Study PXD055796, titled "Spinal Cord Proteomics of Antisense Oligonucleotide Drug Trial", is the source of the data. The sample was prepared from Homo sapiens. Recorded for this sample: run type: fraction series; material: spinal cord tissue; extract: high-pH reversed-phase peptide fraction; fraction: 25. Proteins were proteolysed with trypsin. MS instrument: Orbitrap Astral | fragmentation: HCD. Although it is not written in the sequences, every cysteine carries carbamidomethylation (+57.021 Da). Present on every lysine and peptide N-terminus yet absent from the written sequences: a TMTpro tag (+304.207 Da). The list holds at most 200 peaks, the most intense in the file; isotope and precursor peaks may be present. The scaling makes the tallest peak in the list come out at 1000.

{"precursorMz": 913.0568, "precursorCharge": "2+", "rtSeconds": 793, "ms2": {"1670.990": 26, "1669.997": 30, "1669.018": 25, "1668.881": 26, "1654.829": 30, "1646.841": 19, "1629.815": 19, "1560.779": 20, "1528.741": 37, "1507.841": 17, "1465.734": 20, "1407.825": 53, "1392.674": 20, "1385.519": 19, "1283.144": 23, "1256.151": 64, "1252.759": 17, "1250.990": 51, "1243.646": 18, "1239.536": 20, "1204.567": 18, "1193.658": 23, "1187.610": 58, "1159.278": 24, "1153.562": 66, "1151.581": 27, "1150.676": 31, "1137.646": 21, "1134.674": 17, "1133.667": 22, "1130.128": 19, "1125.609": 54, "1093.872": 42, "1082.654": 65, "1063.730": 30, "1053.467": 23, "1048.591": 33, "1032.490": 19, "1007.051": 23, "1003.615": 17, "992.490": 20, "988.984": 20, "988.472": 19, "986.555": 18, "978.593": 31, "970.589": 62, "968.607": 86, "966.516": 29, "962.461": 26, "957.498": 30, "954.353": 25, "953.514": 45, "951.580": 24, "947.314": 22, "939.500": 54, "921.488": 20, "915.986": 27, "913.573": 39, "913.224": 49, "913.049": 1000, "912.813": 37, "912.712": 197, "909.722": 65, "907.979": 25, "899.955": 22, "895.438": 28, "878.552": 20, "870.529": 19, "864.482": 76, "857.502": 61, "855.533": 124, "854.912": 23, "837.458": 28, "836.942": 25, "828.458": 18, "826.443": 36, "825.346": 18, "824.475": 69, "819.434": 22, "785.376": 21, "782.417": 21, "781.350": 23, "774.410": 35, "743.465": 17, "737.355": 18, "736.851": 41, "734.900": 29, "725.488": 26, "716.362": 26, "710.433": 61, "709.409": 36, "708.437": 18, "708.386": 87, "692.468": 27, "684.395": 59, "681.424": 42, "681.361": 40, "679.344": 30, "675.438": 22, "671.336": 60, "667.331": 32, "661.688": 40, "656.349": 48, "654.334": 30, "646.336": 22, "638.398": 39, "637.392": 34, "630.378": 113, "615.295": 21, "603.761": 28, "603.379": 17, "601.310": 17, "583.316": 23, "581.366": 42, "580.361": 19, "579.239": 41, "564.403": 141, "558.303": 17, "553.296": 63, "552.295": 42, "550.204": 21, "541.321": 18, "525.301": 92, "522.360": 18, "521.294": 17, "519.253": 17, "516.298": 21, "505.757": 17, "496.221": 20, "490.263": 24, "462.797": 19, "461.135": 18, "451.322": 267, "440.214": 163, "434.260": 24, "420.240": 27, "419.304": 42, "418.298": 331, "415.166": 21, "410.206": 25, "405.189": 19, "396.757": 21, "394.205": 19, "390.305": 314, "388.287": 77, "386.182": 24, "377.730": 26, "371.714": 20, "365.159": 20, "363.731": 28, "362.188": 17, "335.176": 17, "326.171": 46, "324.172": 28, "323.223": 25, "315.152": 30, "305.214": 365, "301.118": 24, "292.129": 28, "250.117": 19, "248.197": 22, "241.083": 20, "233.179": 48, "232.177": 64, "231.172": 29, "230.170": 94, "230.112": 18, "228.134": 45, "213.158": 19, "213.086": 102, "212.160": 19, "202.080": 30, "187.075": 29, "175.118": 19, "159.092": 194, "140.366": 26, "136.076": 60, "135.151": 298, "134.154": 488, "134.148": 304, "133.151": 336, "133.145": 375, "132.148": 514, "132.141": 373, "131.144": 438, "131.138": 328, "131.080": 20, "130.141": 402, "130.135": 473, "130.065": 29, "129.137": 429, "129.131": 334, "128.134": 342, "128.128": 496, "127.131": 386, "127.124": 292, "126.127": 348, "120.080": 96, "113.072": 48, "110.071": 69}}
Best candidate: LPDINIYQLK (secure, 99%)
Modifications: only the fixed ones | Elemental formula: C73[13C]14H143N15[15N]4O22 | Monoisotopic mass: 1824.1006 Da | Bonds covered: 8 of 9 | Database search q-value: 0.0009 | Protein match: Histone-lysine N-methyltransferase SMYD3 (SMYD3, Q9H7B4) | Taxon: Homo sapiens | Order not fixed by the main ion series: P2-D3
Identified fragments: 451.322 y1, 564.403 y2, 692.468 y3, 855.533 y4, 968.607 y5, 1082.654 y6, 1407.825 y9, 418.298 b1, 630.378 b3, 743.465 b4, 857.502 b5, 970.589 b6, 1133.667 b7, 675.438 y3-NH3, 951.580 y5-NH3, 390.305 a1, 326.171 int PDI, 440.214 int PDIN, 519.253 int NIYQ, 553.296 int PDINI, 716.362 int PDINIY, 136.076 imm Y, 305.214 tag ion, 126.127 reporter ion, 127.124 reporter ion, 127.131 reporter ion, 128.128 reporter ion, 128.134 reporter ion, 129.131 reporter ion, 129.137 reporter ion, 130.135 reporter ion, 130.141 reporter ion, 131.138 reporter ion, 131.144 reporter ion, 132.141 reporter ion, 132.148 reporter ion, 133.145 reporter ion, 133.151 reporter ion, 134.148 reporter ion, 134.154 reporter ion, 135.151 reporter ion, 419.304 b1 iso1, 1134.674 b7 iso1